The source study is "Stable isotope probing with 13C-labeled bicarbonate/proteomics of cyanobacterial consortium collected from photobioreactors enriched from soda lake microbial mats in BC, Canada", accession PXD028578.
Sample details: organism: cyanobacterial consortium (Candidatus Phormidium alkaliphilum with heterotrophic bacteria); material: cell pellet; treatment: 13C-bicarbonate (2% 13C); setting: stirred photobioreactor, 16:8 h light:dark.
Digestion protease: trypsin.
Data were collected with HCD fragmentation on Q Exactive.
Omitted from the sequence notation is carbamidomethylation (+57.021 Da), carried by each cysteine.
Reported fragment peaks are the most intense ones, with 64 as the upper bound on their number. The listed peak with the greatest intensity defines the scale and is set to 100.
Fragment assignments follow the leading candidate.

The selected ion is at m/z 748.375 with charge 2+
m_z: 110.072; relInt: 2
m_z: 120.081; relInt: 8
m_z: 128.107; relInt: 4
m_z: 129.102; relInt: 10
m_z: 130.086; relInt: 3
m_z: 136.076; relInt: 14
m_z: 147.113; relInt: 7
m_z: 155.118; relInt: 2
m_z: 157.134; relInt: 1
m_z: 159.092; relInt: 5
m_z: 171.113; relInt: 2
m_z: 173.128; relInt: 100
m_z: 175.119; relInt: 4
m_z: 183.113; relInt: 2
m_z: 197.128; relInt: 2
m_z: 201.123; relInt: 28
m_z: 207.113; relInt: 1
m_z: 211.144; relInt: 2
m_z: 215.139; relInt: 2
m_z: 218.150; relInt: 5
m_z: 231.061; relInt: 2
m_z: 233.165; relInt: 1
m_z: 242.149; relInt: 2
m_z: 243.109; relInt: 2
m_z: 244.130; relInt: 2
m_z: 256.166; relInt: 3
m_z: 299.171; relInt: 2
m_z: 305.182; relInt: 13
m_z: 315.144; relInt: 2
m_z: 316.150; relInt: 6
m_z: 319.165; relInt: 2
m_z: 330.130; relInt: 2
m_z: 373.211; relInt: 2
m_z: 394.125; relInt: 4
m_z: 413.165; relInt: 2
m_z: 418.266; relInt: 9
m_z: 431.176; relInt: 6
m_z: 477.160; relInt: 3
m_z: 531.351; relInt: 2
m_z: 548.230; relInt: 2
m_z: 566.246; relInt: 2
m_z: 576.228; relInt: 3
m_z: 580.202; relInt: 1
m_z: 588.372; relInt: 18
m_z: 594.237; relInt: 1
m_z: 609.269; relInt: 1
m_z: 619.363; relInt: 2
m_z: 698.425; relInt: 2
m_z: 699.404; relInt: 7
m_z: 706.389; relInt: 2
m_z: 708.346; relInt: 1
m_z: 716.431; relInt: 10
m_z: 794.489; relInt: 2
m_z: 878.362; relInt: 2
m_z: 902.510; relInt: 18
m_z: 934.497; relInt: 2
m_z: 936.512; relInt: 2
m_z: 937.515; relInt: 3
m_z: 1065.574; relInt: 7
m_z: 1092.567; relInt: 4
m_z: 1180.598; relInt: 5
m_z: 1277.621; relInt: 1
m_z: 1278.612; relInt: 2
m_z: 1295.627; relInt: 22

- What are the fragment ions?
  a2 at 173.128, b2 at 201.123, y11 at 1295.627, y6 at 588.372, y8 at 902.510, imm(Y) at 136.076, y3 at 305.182, y1-H2O at 129.102, y7 at 716.431, y4 at 418.266, y7-NH3 at 699.404, y1 at 147.113, y9 at 1065.574, b4 at 431.176, b3 at 316.150, imm(W) at 159.092, y2 at 218.150, y10 at 1180.598, internal DDY at 394.125, y1-NH3 at 130.086, b5-H2O at 576.228, internal WQ at 315.144, b4-H2O at 413.165, b2-H2O at 183.113, a5 at 566.246, y5 at 531.351, internal VDD at 330.130, b11 at 1278.612, internal QGL at 299.171, y7-H2O at 698.425, internal DD at 231.061, internal GL at 171.113, b5 at 594.237, internal DDYW at 580.202, y11-H2O at 1277.621

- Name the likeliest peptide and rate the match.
  TVDDYWQGLLSAK
Assignment confidence: 0.99

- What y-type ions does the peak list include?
  y1, y2, y3, y4, y5, y6, y7, y8, y9, y10 and y11.

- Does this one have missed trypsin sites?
  None were missed.

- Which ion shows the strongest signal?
  Identity of m/z 173.128: a2 - the first 2 residues (TV), charge 1+, minus CO.

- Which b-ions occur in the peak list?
  b2, b3, b4, b5 and b11.